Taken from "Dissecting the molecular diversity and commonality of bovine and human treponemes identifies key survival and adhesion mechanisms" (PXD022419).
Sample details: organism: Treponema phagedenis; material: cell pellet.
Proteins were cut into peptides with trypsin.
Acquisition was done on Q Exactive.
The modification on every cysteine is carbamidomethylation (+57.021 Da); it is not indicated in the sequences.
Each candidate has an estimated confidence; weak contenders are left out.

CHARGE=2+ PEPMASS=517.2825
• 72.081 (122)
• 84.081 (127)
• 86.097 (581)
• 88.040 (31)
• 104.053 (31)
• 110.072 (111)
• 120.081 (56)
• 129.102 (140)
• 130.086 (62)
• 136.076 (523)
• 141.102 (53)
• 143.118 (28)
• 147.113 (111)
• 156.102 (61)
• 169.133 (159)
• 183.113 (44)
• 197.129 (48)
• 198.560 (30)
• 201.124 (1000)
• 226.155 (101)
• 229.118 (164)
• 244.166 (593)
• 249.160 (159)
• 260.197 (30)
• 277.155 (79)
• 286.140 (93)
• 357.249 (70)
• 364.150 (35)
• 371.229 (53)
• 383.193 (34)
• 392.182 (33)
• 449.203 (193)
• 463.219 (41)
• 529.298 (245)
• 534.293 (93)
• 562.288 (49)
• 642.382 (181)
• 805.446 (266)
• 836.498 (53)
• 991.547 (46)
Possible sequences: {"DIYLGDIPK": "very strong, 99%"}
Modifications: none | Molecular formula: C48H76N10O15 | Backbone bonds with an ion: 7 of 8 | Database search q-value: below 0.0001 | Stretches of unproven order: D1-I2
Assigned peaks: y1 (147.113), y2 (244.166), y3 (357.249), y5 (529.298), y6 (642.382), y7 (805.446), b2 (229.118), b3 (392.182), b5 (562.288), y1-H2O (129.102), y1-NH3 (130.086), y2-H2O (226.155), a1 (88.040), a2 (201.124), a5 (534.293), internal IY-CO (249.160), internal IY (277.155), internal LGD (286.140), internal GDIP (383.193), internal YLGD (449.203), imm K-NH3 (84.081), imm L/I (86.097), imm Y (136.076)